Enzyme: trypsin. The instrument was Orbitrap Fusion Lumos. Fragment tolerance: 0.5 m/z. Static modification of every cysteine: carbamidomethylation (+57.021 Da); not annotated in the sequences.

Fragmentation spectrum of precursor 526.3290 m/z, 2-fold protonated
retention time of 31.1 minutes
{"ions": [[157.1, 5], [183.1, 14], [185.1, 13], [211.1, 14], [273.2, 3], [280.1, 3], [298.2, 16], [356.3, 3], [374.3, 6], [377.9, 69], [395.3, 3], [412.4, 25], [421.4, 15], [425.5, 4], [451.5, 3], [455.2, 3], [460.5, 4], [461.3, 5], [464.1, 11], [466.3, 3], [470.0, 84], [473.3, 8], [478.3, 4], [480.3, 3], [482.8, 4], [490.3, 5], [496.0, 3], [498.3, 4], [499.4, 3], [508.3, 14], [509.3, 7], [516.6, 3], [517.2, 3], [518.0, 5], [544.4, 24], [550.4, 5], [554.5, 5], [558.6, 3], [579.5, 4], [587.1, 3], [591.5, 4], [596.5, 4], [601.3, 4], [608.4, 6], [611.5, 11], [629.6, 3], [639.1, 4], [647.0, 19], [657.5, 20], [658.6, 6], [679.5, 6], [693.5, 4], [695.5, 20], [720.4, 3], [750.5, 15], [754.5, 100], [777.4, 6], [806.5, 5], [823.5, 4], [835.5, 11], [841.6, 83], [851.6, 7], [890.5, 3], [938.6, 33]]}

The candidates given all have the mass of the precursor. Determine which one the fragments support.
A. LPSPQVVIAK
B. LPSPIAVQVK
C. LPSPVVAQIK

Option B, LPSPIAVQVK.

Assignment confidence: 99%
Annotation:
* 374.3 = y3
* 473.3 = y4
* 544.4 = y5
* 657.5 = y6
* 754.5 = y7
* 377.9 = y7(2+)
* 841.6 = y8
* 421.4 = y8(2+)
* 938.6 = y9
* 470.0 = y9(2+)
* 211.1 = b2
* 298.2 = b3
* 395.3 = b4
* 508.3 = b5
* 579.5 = b6
* 806.5 = b8
* 356.3 = y3-18
* 823.5 = y8-18
* 412.4 = y8-18(2+)
* 280.1 = b3-18
* 490.3 = b5-18
* 183.1 = a2
* 480.3 = a5
* 658.6 = y6 isotope